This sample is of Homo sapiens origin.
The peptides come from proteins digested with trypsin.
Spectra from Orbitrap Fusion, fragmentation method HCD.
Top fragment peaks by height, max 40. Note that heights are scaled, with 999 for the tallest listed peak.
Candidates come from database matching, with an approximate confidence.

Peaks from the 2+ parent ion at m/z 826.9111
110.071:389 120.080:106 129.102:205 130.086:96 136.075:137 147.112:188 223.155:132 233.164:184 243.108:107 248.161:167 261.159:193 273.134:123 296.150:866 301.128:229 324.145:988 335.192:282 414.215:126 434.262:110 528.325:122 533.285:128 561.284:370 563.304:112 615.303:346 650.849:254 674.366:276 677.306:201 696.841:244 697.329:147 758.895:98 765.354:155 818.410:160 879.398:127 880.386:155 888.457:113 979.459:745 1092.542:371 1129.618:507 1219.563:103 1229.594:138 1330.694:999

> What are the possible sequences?
LFYHIVDSDEVSTK [0.99]

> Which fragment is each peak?
979.459: y9
110.071: imm(H)
1092.542: y10
561.284: b4
615.303: y11^2+
335.192: y3
674.366: b5
696.841: y12^2+
301.128: YH internal
129.102: y1-H2O
261.159: b2
147.112: y1
233.164: a2
248.161: y2
818.410: precursor-NH3^2+
765.354: y7
880.386: y8
1229.594: y11
136.075: imm(Y)
533.285: a4
414.215: YHI internal
273.134: YH-CO internal
888.457: b7
563.304: y5
434.262: y4
120.080: imm(F)
1219.563: b10
130.086: y1-NH3

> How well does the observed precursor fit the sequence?
The calculated value is m/z 826.9120, and the resulting error is -1.0 ppm.

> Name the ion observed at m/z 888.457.
m/z 888.457, ion b7, the first 7 residues (LFYHIVD), charge 1+.

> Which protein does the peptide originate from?
Structural maintenance of chromosomes protein 3 (SMC3, Q9UQE7), residues 558 to 571.

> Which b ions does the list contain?
b2, b4, b5, b7 and b10.